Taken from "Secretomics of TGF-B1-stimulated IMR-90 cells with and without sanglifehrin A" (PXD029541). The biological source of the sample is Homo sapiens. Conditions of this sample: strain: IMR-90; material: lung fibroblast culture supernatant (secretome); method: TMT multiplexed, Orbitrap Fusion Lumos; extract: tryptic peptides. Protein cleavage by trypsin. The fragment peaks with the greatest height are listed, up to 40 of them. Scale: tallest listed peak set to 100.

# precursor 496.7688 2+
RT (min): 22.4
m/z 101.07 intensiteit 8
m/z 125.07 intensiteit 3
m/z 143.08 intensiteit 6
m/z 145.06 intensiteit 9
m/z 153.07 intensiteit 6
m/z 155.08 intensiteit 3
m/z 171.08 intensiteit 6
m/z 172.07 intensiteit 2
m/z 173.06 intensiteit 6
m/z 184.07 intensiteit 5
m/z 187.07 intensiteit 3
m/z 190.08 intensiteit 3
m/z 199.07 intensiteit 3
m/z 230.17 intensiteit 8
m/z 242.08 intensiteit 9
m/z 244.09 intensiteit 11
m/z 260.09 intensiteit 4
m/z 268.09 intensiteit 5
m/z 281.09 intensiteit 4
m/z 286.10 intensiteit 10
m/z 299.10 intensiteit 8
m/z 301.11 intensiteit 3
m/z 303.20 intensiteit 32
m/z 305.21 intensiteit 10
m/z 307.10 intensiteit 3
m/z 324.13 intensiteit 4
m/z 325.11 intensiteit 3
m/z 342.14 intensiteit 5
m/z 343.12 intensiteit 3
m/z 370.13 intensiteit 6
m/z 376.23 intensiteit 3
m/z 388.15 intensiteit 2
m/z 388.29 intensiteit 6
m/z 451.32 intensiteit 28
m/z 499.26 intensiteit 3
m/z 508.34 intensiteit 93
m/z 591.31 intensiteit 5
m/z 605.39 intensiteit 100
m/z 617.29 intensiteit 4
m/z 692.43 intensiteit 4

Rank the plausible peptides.
GADGSPGK[+304.2071] - high

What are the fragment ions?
{"y3+": 605.39, "y2+": 508.34, "y1+": 451.32, "b3+": 244.09, "intact tag": 305.21, "int(DGS-H2O)": 242.08, "int(GS)": 145.06, "a2+": 101.07, "b5-H2O+": 370.13, "int(DG)": 173.06, "int(DGS)": 260.09, "y4+": 692.43, "b4+": 301.11, "int(AD)": 187.07, "int(PG)": 155.08, "b5+": 388.15}

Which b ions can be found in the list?
b3, b4 and b5.

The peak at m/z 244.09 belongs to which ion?
The ion b3+ accounts for m/z 244.09: the first 3 residues (GAD), charge 1+.

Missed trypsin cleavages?
There are none.